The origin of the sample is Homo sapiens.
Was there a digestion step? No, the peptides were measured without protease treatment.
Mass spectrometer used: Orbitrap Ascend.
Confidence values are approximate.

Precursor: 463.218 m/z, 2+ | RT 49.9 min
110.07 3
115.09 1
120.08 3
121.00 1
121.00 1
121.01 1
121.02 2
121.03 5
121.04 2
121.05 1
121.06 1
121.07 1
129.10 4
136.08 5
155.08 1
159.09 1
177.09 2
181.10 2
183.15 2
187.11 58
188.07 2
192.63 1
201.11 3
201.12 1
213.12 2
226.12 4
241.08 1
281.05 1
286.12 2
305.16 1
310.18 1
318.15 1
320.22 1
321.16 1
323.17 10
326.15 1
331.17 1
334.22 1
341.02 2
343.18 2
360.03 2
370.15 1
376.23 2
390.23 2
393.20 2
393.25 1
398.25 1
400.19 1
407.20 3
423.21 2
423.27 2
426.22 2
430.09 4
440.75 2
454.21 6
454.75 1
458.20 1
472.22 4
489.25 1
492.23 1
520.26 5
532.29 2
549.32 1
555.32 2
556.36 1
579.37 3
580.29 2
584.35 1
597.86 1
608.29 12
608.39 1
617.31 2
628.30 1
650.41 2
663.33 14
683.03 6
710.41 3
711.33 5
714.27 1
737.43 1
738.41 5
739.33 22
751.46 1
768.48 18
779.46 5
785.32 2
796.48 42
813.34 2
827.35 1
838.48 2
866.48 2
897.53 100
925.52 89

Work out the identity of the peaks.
{"y2 +PA": 187.11, "y3 +M": 318.15, "y5 +PG": 472.22, "b3 +MPP": 326.15, "b4 +Q": 454.21, "b6 +PG": 608.29, "b7 +M": 739.33, "a2": 201.11, "a4": 426.22, "a6": 580.29, "a7": 711.33}

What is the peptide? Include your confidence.
MPPQPGMPA [99%]

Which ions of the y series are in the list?
y2, y3 and y5.

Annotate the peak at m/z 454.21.
The signal at m/z 454.21 is annotated b4: the first 4 residues (MPPQ), charge 1+.

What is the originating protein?
Protein shisa-5 (SHISA5, Q8N114), residues 180 to 188.